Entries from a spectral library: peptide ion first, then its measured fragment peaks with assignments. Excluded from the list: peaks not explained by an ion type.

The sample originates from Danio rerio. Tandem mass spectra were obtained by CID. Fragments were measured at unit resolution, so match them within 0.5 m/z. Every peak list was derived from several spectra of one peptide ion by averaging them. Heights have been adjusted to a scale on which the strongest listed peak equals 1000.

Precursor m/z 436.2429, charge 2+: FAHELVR
	175.00=32 <y1>
	327.20=1000 <y5 2+>
	338.20=37 <b3-H2O>
	356.20=64 <b3>
	387.20=128 <y3>
	427.60=84 <p-H2O 2+>
	516.40=239 <y4>
	517.40=54 <y4 isotope>
	653.40=111 <y5>
	654.40=49 <y5 isotope>
	697.40=37 <b6>
	698.40=12 <b6 isotope>
Estimated confidence: secure

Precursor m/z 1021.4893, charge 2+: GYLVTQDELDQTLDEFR
	322.20=633 <y2>
	451.40=664 <y3>
	534.40=176 <b5>
	566.40=720 <y4>
	567.40=269 <y4 isotope>
	679.60=521 <y5>
	777.40=301 <b7>
	780.40=1000 <y6>
	781.40=388 <y6 isotope>
	805.60=302 <y13 2+>
	888.40=260 <b8-H2O>
	906.40=213 <b8>
	908.60=399 <y7>
	1002.60=217 <b9-NH3>
	1012.40=798 <p-H2O 2+>
	1117.60=243 <b10-NH3>
	1134.60=355 <b10>
	1136.60=598 <y9>
	1137.60=341 <y9 isotope>
	1245.60=226 <b11-NH3>
	1262.80=318 <b11>
	1345.80=231 <b12-H2O>
	1380.80=380 <y11>
	1476.80=271 <b13>
	1592.00=288 <b14>
	1593.00=249 <b14 isotope>
	1610.00=361 <y13>
	1703.00=176 <b15-H2O>
	1720.80=298 <b15>
	1850.00=222 <b16-H2O>
	1868.00=335 <b16>
	1868.80=343 <b16 isotope>
Estimated confidence: secure

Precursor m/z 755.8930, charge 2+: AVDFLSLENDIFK
	294.20=306 <y2>
	407.40=167 <y3>
	522.40=228 <y4>
	546.40=527 <b5>
	547.40=220 <b5 isotope>
	633.40=254 <b6>
	636.40=423 <y5>
	728.40=302 <b7-H2O>
	747.00=619 <p-H2O 2+>
	765.40=502 <y6>
	766.40=261 <y6 isotope>
	857.60=163 <b8-H2O>
	875.60=236 <b8>
	876.40=155 <b8 isotope>
	878.40=472 <y7>
	879.40=333 <y7 isotope>
	965.60=1000 <y8>
	966.40=336 <y8 isotope>
	1078.80=174 <y9>
	1217.80=426 <b11>
	1364.80=137 <b12>
Estimated confidence: secure